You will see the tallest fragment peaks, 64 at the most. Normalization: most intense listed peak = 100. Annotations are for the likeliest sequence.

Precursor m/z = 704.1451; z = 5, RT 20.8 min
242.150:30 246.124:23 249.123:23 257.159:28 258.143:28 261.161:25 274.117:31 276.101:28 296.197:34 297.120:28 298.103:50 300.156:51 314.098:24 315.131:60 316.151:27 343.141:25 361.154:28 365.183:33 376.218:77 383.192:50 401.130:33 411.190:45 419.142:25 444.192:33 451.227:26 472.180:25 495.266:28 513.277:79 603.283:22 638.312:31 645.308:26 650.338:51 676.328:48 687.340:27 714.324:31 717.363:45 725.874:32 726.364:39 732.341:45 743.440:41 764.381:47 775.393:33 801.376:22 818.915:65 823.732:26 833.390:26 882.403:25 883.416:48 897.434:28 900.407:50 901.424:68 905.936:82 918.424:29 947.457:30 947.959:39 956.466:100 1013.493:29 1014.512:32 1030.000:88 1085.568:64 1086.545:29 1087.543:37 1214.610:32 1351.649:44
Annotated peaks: 376.218: y3, 513.277: y4, 650.338: y5, 764.381: y6, 901.424: y7, 451.227: y7 2+, 1014.512: y8, 1085.568: y9, 1214.610: y10, 1351.649: y11, 676.328: y11 2+, 725.874: y12 2+, 775.393: y13 2+, 818.915: y14 2+, 905.936: y15 2+, 956.466: y16 2+, 1030.000: y17 2+, 1086.545: y18 2+, 645.308: b6, 732.341: b7, 918.424: b8, 257.159: y2-H2O, 258.143: y2-NH3, 495.266: y4-H2O, 883.416: y7-H2O, 717.363: y12-NH3 2+, 897.434: y15-NH3 2+, 947.457: y16-H2O 2+, 947.959: y16-NH3 2+, 296.197: b3-H2O, 714.324: b7-H2O, 900.407: b8-H2O, 1013.493: b9-H2O, 242.150: LQ internal, 246.124: SW-CO internal, 249.123: FT internal, 261.161: IF internal, 274.117: SW internal, 276.101: TC(+71.04) internal, 297.120: QGE-H2O internal, 300.156: GEI internal, 315.131: QGE internal, 316.151: TVD internal, 343.141: C(+71.04)SV-H2O internal, 361.154: C(+71.04)SV internal, 419.142: DTDS internal
Assignment: LTVDTDSWLQGEIFTC(+71.04)SVVHEALHNHHTQK - 0.90
PTMs: propionamide on C16 | Formula: C154H234N44O49S | Explained intensity: 77% | Cleavages seen: 19 of 29 | Neutral mass: 3515.689 Da

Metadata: Proteins were digested with trypsin. Instrument: Q Exactive, HCD.